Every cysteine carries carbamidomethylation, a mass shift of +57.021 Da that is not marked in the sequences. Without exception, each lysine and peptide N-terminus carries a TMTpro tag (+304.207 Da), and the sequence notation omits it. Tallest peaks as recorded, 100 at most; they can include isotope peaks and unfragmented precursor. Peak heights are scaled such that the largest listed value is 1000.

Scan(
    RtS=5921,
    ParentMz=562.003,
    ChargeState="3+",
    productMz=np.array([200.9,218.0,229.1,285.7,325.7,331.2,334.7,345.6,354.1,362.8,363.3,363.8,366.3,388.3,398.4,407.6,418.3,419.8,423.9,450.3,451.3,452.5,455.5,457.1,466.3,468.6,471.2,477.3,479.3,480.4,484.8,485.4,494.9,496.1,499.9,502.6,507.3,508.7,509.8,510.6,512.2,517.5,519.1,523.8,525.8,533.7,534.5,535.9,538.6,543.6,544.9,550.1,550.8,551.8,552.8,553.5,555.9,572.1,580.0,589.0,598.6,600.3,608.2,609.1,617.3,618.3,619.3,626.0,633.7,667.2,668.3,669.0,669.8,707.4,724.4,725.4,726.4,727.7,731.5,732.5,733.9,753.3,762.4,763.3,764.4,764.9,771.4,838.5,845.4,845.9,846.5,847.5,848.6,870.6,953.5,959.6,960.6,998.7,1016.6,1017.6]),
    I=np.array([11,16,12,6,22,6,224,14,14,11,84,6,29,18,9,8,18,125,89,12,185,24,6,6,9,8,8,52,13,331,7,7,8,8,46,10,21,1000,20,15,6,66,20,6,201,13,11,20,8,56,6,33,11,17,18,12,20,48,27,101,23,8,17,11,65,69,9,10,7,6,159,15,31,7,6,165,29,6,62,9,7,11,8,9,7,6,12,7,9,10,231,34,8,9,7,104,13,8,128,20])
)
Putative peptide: ITVLDLGCGK
Match confidence: 0.99
Not ruled out: none
Mods: only the fixed ones
Matched intensity: 75%
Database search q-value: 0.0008
Source protein: mRNA cap guanine-N(7) methyltransferase (Rnmt, Q9D0L8)
Residues: 188-197
Organism: Mus musculus
Termini: one end was not made by the enzyme
Order taken from the database: I1-V3
What each peak is:
334.7 → y3^2
363.3 → y4^2
366.3 → b4^2
419.8 → y5^2
423.9 → b5^2
451.3 → y1
452.5 → y1+i
477.3 → y6^2
480.4 → b6^2
499.9 → b7-H2O^2
508.7 → b7^2
580.0 → b8-H2O^2
589.0 → b8^2
617.3 → b9^2
618.3 → b3
619.3 → b3+i
668.3 → y3
725.4 → y4
726.4 → y4+i
731.5 → b4
732.5 → b4+i
846.5 → b5
847.5 → b5+i
959.6 → b6
960.6 → b6+i
1016.6 → b7
1017.6 → b7+i

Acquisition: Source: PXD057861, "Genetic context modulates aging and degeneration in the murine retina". The sample is from Mus musculus. Conditions of this sample: material: retina; mixed conditions: nine mouse strains at 4, 12 and 18 months, both sexes, plus pooled carrier channel. The proteins underwent trypsin digestion. Peptides were fragmented with CID and the spectra were recorded on Orbitrap Eclipse. The fragment scans are low resolution (about ±0.5 m/z).